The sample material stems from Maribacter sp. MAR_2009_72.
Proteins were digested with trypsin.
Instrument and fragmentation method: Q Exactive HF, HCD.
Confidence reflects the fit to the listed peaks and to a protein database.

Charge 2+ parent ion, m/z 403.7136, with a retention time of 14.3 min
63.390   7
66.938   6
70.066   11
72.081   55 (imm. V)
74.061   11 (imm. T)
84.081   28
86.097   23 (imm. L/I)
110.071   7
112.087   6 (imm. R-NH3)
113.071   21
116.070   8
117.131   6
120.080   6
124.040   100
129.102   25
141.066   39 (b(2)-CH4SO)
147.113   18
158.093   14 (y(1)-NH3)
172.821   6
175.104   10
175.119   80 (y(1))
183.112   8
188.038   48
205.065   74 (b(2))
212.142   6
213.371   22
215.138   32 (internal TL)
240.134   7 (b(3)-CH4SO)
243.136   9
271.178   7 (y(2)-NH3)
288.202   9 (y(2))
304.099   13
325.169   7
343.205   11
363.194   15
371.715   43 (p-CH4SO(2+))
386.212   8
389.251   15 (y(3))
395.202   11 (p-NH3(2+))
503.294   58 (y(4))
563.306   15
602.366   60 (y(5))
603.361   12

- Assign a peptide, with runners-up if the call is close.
  GM(ox)VNTLR
Match probability: 0.99